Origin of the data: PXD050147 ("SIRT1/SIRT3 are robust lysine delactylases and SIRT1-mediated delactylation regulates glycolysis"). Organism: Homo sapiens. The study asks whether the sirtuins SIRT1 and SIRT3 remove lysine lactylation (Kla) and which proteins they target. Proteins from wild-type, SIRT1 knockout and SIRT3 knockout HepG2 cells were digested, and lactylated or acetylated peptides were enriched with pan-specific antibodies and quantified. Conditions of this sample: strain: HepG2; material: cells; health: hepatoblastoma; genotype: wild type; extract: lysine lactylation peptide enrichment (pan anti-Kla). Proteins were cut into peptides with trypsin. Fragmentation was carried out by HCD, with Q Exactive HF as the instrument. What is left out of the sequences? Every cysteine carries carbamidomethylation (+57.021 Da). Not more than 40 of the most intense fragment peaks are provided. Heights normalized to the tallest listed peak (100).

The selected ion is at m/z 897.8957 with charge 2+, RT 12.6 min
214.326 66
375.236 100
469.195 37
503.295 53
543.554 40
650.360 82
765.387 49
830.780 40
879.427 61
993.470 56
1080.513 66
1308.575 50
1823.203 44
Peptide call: SGNNNNNSNNDFQK(lac)R
Chance of being right: 0.90
Mods: lactylation on K14
Chemical formula: C69H107N27O30
Calculated monoisotopic mass: 1793.7677 Da
Precursor mass error: +5.1 ppm
Explained intensity: 70%
Backbone bonds with an ion: 8 of 14
Organism: Homo sapiens
Peptide ends: one end was not made by the enzyme
Residues whose order the peaks leave open: S1-N5, K14-R15
Fragment ions:
375.236,y2
503.295,y3
650.360,y4
765.387,y5
879.427,y6
993.470,y7
1080.513,y8
1308.575,y10